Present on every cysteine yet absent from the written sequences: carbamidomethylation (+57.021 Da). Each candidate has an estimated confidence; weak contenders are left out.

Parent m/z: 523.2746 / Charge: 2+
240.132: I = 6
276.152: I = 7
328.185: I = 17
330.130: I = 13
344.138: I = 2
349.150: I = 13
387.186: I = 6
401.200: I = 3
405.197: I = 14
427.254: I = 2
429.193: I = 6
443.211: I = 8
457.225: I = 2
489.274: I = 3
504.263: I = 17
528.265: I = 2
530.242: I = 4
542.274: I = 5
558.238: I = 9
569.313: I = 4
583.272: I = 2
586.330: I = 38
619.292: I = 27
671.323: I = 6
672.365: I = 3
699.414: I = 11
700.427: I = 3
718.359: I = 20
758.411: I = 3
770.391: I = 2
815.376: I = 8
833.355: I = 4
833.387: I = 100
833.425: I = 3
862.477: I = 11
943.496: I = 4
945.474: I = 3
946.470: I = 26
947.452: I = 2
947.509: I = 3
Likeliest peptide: VLDVDVEKE
Probability: 99%
Modified residues: none; Elemental formula: C45H76N10O18; Theoretical neutral mass: 1044.5339 Da; Intensity explained: 65%; Cleavages seen: 7 of 8; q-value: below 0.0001; Species: Caulobacter vibrioides; Observed mass: 1044.535 Da; Residues the ladder does not order: K8-E9
Ions assigned: y7+ at 833.39 | y5+ at 619.29 | y8+ at 946.47 | y6+ at 718.36 | b3+ at 328.19 | y4+ at 504.26 | y3+ at 405.20 | int DVD at 330.13 | int LDVD at 443.21 | y7-H2O+ at 815.38 | y2+ at 276.15 | y3-H2O+ at 387.19 | b5+ at 542.27 | b4+ at 427.25 | b7+ at 770.39

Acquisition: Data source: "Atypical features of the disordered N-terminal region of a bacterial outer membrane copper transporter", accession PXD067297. Sample: Caulobacter vibrioides NA1000. Conditions of this sample: strain: NA1000; medium: PYE. Cleaved with trypsin. The mass spectrometer was timsTOF Pro.